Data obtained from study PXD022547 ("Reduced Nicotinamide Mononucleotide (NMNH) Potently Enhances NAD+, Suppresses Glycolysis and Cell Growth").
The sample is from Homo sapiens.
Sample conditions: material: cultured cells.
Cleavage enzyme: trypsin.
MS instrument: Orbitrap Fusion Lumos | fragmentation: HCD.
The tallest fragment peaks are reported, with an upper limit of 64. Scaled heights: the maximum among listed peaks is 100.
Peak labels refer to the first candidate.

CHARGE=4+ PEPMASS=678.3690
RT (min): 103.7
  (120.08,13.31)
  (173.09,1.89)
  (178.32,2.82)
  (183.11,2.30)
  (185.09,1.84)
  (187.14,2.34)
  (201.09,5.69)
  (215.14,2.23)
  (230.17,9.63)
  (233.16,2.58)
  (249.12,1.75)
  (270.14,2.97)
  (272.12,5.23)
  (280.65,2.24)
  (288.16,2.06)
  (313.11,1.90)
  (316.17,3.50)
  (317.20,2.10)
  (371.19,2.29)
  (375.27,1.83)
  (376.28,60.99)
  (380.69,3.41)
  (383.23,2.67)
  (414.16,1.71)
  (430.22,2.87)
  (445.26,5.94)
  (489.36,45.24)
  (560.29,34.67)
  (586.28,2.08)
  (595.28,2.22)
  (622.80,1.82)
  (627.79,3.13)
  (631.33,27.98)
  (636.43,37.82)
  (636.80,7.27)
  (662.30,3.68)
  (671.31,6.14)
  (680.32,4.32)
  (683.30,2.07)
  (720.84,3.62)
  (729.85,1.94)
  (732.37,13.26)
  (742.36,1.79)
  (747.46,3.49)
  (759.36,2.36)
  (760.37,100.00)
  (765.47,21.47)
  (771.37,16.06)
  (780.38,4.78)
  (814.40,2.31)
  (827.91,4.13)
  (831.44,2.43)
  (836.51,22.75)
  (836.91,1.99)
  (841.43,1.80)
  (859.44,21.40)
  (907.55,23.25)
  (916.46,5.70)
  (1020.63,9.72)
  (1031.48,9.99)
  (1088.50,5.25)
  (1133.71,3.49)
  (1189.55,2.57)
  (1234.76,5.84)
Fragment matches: 120.08: imm(F), 173.09: AE-CO internal, 187.14: TL-CO internal, 201.09: AE internal, 215.14: TL internal, 230.17: intact tag, 270.14: TSV-H2O internal, 272.12: VGD internal, 288.16: TSV internal, 317.20: b1, 376.28: y1, 445.26: b2, 489.36: y2, 560.29: b3, 631.33: b4, 636.43: y3, 732.37: a5, 742.36: b5-H2O, 747.46: y4-H2O, 760.37: b5, 765.47: y4, 831.44: a6, 836.51: y5, 841.43: b6-H2O, 859.44: b6, 907.55: y6, 916.46: b7, 1020.63: y7, 1031.48: b8, 1088.50: b9, 1133.71: y8, 1189.55: b10, 1234.76: y9
Rank 1: (+229.16)-SQDAEVGDGTTSVTLLAAEFLK(+229.16)
Match confidence: 0.99
Lower-ranked matches: none in contention
Mass error: -0.3 ppm
Share of listed intensity explained: 83%
Backbone bonds with an ion: 19 of 21
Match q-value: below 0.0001
From protein: T-complex protein 1 subunit eta (CCT7, Q99832)
Position in protein: 85-106
Organism: Homo sapiens
Order not fixed by the main ion series: T11-V13